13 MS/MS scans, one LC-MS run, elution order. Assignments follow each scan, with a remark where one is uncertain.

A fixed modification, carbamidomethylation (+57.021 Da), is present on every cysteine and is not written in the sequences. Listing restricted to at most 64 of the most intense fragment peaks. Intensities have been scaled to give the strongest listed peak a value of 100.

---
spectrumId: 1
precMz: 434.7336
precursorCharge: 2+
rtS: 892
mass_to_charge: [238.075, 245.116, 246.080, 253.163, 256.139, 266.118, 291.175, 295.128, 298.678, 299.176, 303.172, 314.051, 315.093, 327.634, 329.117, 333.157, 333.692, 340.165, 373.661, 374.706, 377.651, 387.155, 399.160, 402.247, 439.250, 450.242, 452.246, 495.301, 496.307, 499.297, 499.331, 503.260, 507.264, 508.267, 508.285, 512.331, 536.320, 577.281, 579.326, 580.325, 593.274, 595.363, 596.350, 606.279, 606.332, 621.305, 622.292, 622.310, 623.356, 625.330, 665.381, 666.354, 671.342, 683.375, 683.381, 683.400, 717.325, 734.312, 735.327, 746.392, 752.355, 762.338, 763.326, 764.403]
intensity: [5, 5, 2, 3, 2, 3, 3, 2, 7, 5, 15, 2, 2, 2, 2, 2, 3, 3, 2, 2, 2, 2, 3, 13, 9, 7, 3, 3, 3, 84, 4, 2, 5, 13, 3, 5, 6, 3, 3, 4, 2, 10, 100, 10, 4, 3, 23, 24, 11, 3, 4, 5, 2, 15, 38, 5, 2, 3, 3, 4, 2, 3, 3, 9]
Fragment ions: 402.247 = y4, 499.297 = y5, 596.350 = y6, 298.678 = y6^2, 683.381 = y7, 579.326 = y6-17, 666.354 = y7-17
Interpretation: NASPPVAGR (99%)

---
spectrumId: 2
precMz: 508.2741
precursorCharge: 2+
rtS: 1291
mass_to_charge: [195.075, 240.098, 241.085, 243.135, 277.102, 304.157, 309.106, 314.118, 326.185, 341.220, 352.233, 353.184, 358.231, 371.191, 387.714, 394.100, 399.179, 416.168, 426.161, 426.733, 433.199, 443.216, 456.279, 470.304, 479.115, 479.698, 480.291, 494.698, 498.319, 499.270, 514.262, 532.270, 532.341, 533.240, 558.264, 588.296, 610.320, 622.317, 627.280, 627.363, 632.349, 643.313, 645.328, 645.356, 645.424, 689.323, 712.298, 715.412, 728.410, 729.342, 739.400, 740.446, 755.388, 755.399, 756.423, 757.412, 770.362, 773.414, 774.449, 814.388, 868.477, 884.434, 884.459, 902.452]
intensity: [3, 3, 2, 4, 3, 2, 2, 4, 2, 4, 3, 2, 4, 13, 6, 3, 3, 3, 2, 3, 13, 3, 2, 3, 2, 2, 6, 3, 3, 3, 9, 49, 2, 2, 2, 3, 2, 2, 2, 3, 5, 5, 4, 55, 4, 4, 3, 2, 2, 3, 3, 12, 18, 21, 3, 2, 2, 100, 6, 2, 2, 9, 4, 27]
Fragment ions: 277.102 = y2, 433.199 = y3, 532.270 = y4, 645.356 = y5, 773.414 = y6, 902.452 = y7, 243.135 = b2, 371.191 = b3, 868.477 = b7, 514.262 = y4-18, 755.399 = y6-18, 884.459 = y7-18, 443.216 = y7-17^2, 353.184 = b3-18, 499.270 = precursor-18^2
Interpretation: IEQIVREE (99%)

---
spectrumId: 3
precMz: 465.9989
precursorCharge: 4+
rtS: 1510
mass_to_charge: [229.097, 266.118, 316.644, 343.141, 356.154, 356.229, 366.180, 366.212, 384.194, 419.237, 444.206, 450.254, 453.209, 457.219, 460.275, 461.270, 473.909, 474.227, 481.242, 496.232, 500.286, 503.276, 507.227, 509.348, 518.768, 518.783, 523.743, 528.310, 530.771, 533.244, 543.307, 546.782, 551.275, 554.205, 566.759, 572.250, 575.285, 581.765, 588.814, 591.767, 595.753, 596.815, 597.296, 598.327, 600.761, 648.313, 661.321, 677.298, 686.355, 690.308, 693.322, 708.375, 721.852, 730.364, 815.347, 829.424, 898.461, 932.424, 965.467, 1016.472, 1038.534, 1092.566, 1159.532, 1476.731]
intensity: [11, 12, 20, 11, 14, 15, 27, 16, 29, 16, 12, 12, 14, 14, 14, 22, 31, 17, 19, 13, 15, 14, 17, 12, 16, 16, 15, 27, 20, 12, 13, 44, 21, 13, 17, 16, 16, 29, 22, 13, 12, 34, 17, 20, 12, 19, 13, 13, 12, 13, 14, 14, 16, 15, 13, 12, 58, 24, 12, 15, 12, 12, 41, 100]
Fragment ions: 461.270 = y4, 598.327 = y5, 898.461 = y8, 1092.566 = y10, 546.782 = y10^2, 473.909 = y13^3, 1476.731 = y14, 588.814 = b12^2, 356.229 = y3-18, 730.364 = y14-17^2, 530.771 = b11-17^2
Interpretation: LTGIGPMVGHNVSHSNIK (65%); none of these (35%)

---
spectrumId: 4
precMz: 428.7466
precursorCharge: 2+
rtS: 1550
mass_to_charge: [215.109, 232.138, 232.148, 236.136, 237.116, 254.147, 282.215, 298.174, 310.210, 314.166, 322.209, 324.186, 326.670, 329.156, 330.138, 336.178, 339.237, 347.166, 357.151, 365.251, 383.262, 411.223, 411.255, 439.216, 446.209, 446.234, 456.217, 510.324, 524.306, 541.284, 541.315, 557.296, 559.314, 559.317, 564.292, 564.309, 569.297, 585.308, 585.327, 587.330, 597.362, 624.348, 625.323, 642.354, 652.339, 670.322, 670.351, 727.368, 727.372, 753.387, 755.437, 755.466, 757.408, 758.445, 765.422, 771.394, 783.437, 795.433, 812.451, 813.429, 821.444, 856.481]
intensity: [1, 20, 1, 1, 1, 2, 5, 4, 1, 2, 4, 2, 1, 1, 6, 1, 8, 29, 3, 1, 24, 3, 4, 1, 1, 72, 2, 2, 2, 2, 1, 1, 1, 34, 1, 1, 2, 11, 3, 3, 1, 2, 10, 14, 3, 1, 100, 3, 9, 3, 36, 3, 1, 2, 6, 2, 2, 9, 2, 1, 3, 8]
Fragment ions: 232.138 = y2, 347.166 = y3, 446.234 = y4, 559.317 = y5, 642.354 = y6, 755.437 = y7, 298.174 = b3, 411.255 = b4, 510.324 = b5, 329.156 = y3-18, 330.138 = y3-17, 215.109 = y4-17^2, 624.348 = y6-18, 625.323 = y6-17, 383.262 = a4, 856.481 = precursor, 310.210 = internal LT(-18.01)L, 411.223 = internal T(-18.01)LVD
Interpretation: TLT(-18.01)LVDGR (90%)

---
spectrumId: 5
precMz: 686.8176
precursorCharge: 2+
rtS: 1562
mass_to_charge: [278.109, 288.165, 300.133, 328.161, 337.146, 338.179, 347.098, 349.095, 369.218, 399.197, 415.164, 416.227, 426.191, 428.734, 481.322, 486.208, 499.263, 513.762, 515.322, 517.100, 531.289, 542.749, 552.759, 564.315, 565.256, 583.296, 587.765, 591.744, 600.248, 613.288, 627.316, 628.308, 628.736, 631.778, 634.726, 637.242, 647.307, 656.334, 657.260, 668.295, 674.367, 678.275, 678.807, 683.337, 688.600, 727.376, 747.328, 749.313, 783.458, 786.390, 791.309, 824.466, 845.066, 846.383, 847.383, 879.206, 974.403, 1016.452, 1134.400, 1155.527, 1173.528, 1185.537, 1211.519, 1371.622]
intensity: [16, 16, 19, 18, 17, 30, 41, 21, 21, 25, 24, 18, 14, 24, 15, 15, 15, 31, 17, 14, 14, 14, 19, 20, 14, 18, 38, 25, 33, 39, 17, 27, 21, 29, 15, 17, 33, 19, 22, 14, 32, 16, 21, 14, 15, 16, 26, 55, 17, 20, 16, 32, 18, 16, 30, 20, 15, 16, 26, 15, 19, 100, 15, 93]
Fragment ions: 338.179 = y2, 600.248 = y4, 747.328 = y5, 846.383 = y6, 1173.528 = y9, 399.197 = b4, 542.749 = y8-18^2, 1155.527 = y9-18
Interpretation: AQAQQVFDM(+15.99)YR (65%); none of these (35%)

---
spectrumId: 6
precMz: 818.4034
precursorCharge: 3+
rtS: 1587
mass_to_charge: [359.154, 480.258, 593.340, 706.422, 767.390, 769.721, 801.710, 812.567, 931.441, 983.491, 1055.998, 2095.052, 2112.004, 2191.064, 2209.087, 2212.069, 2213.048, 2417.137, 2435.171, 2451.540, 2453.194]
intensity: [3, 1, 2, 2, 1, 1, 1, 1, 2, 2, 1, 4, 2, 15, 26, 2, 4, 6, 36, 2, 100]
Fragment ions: 359.154 = y3, 1055.998 = y18^2, 2212.069 = y19, 480.258 = b4, 593.340 = b5, 706.422 = b6, 767.390 = b13^2, 2095.052 = b18, 2209.087 = b19, 2191.064 = b19-18, 2453.194 = precursor
Interpretation: QLTHLLIYNNGEHPHQAQNPE (90%)

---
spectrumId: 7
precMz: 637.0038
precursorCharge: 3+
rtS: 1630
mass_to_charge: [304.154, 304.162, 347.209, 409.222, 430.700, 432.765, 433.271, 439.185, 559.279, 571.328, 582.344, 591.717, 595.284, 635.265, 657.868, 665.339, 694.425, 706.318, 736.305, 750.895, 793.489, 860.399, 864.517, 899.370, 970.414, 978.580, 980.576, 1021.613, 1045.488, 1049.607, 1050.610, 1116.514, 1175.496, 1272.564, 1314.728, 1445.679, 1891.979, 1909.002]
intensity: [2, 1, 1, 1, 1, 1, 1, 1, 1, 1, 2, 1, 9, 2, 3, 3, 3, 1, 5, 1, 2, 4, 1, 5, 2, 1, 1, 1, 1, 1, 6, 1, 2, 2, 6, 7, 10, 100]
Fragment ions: 409.222 = y3, 595.284 = y5, 860.399 = y7, 430.700 = y7^2, 1045.488 = y9, 1116.514 = y10, 694.425 = b6, 793.489 = b7, 864.517 = b8, 432.765 = b8^2, 978.580 = b9, 1049.607 = b10, 1314.728 = b12, 657.868 = b12^2, 750.895 = b14^2, 706.318 = y6-17, 1021.613 = a10, 1909.002 = precursor, 433.271 = b8^2 isotope
Interpretation: LRPVDLVANAHQGEAYR (90%)

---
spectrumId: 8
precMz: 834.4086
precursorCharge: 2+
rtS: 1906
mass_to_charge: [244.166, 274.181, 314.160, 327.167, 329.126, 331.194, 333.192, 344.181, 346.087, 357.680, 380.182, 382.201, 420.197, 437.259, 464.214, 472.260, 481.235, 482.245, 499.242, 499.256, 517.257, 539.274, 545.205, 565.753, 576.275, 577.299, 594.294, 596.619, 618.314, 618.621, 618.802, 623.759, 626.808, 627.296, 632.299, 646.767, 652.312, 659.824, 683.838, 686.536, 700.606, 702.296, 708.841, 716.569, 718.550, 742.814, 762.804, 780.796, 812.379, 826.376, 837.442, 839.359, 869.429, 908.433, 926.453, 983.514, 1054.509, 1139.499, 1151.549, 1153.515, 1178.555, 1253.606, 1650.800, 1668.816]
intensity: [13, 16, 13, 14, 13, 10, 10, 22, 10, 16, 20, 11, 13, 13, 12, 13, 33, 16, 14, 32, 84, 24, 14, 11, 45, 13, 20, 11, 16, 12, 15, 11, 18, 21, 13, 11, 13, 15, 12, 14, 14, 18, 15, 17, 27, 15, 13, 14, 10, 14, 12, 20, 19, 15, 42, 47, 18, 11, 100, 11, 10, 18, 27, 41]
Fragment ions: 333.192 = y3, 594.294 = y6, 869.429 = y8, 926.453 = y9, 1054.509 = y10, 1151.549 = y11, 576.275 = y11^2, 626.808 = y12^2, 517.257 = b6, 908.433 = y9-18, 499.256 = b6-18, 327.167 = internal TPQ
Interpretation: AGSSLTPQGQFGGFSAR (90%)

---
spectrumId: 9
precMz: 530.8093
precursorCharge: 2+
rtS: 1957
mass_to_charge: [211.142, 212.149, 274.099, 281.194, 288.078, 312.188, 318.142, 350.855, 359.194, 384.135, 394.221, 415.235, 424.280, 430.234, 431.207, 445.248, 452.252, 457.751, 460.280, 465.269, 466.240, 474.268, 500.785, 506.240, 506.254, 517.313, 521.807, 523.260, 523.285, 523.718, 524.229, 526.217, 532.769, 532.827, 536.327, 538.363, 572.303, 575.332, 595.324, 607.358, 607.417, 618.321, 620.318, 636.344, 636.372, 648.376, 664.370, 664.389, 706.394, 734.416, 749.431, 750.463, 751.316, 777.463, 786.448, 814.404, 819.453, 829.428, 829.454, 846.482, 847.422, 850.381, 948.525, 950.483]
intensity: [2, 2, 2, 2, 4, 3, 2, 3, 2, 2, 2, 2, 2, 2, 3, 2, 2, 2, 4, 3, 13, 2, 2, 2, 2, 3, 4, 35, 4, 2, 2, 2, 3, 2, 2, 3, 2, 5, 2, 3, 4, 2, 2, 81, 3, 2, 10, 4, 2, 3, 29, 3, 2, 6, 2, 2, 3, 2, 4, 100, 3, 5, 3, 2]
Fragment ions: 466.240 = y3, 523.260 = y4, 636.344 = y5, 749.431 = y6, 846.482 = y7, 474.268 = y8^2, 312.188 = b3, 538.363 = b5, 506.240 = y4-17, 829.454 = y7-17, 415.235 = y7-17^2, 465.269 = y8-18^2, 521.807 = precursor-18^2, 211.142 = internal PL
Interpretation: LTPLLGYQR (99%)

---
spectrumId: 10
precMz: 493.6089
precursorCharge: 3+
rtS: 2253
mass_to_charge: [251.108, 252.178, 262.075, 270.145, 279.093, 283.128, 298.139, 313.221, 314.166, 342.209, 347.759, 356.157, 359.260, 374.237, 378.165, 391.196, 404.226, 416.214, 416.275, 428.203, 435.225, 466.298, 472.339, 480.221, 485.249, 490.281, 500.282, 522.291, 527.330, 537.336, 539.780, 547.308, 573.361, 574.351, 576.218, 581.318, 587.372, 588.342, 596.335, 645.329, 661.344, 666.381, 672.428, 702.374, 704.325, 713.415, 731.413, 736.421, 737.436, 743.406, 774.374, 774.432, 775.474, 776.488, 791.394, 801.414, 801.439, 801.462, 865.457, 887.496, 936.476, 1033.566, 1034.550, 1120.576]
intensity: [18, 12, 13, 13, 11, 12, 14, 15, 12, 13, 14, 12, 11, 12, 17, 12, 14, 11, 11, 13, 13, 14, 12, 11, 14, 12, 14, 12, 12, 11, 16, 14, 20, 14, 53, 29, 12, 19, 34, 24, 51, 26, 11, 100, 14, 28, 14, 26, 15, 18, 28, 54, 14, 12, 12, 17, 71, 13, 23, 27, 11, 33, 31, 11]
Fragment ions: 359.260 = y3, 573.361 = y5, 736.421 = y6, 865.457 = y7, 1033.566 = y9, 581.318 = y10^2, 666.381 = y12^2, 743.406 = b7, 1120.576 = b10
Interpretation: FGLKPAEYDVVLK (99%)

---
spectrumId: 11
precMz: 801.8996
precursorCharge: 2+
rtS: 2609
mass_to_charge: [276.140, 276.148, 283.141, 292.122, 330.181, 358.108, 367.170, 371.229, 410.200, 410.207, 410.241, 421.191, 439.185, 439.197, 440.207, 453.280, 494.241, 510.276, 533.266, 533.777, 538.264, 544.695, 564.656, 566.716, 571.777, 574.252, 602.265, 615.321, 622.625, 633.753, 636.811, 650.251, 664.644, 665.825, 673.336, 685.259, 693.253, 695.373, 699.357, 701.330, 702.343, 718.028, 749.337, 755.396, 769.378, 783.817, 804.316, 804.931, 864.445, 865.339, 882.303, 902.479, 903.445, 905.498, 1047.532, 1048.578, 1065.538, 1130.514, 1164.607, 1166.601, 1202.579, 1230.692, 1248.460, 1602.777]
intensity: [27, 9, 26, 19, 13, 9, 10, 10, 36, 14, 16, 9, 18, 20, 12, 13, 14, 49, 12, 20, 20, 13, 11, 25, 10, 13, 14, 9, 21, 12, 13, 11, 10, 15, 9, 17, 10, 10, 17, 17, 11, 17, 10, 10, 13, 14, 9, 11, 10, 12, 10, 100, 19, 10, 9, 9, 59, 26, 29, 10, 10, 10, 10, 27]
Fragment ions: 902.479 = y9, 1065.538 = y10, 533.266 = y10^2, 1164.607 = y11, 439.197 = b4, 538.264 = b5, 701.330 = b6, 1047.532 = y10-18, 421.191 = b4-18, 673.336 = a6, 410.207 = internal FYV
Interpretation: GAFYVYPSCAGLIGK (85%); none of these (15%)

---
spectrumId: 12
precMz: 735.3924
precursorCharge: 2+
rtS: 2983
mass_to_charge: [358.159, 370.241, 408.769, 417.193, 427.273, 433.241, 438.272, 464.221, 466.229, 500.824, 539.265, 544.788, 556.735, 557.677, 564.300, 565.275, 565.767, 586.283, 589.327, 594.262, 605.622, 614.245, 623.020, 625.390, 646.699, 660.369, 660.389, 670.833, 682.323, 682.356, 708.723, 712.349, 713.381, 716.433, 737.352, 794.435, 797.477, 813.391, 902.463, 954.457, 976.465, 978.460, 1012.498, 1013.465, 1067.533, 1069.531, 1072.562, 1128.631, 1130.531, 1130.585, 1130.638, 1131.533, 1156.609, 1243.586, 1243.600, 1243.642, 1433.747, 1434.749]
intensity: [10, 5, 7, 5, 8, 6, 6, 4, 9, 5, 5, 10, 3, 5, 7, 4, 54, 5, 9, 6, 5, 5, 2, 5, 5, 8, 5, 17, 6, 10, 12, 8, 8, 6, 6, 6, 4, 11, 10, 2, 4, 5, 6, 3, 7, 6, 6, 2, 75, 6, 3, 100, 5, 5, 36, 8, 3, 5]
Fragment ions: 464.221 = y4, 565.275 = y5, 712.349 = y6, 813.391 = y7, 976.465 = y8, 1130.531 = y10, 565.767 = y10^2, 1243.600 = y11, 1131.533 = y10 isotope
Interpretation: LLIPGYTFTGMTR (99%)

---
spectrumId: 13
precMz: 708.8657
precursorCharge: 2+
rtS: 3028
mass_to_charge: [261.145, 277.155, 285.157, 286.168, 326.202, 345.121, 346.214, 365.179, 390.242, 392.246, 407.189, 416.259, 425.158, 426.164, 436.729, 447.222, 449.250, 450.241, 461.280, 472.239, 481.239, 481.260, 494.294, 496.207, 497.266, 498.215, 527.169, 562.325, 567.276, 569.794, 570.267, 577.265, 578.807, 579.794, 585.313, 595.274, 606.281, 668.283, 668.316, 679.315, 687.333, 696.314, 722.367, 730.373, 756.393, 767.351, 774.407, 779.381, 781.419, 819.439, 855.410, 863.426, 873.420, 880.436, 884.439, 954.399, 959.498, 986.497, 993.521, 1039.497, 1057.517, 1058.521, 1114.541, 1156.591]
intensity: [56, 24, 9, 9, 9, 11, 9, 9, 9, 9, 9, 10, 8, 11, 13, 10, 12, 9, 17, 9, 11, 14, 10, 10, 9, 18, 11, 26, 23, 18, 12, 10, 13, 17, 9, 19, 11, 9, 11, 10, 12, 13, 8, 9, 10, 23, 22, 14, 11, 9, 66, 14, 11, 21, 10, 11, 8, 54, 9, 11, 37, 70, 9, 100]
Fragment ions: 261.145 = y2, 855.410 = y8, 277.155 = b2, 390.242 = b3, 461.280 = b4, 562.325 = b5, 774.407 = b7, 986.497 = b9, 1057.517 = b10, 1156.591 = b11, 756.393 = b7-18, 496.207 = internal PDPDA, 595.274 = internal PDPDAV
Interpretation: YLIATPDPDAVLE (99%)

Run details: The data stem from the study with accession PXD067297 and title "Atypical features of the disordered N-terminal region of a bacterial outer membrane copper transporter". The sample analysed here came from Caulobacter vibrioides NA1000. Sample conditions: strain: NA1000; medium: PYE. Proteins were cut into peptides with trypsin. The mass spectrometer used for acquisition was timsTOF Pro.